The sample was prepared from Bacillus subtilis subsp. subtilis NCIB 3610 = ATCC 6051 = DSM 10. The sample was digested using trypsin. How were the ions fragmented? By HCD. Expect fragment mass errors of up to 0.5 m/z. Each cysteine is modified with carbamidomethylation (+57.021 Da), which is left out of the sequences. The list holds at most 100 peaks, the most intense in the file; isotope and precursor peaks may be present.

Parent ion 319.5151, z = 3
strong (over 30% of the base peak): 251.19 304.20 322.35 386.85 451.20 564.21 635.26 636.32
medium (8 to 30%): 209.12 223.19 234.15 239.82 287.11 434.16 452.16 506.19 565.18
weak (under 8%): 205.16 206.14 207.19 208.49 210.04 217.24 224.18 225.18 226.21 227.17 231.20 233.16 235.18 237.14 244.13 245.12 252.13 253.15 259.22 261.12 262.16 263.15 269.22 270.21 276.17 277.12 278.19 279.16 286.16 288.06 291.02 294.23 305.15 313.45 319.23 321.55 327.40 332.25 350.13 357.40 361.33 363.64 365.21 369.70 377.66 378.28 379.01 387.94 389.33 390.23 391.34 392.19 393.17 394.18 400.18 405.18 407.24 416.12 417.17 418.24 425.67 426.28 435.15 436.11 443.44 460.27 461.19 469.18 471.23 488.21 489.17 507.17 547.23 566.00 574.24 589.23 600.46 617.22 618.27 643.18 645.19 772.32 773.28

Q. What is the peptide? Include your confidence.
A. AIHALFRE
Certainty: near certain, 99%

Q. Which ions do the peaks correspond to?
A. 287.11 = y2-NH3+, 304.20 = y2+, 386.85 = y6++, 393.17 = b4+, 394.18 = b4+ iso1, 434.16 = y3-NH3+ or y7-H2O++, 451.20 = y3+, 452.16 = y3+ iso1, 488.21 = b5-H2O+, 489.17 = b5-H2O+ iso1, 506.19 = b5+, 507.17 = b5+ iso1, 564.21 = y4+, 565.18 = y4+ iso1, 618.27 = y5-NH3+, 635.26 = y5+, 636.32 = y5+ iso1, 772.32 = y6+, 773.28 = y6+ iso1

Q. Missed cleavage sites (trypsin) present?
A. Yes: after R7 (1 in all).

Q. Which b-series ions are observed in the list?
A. b4 and b5.

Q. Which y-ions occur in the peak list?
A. y2, y3, y4, y5 and y6.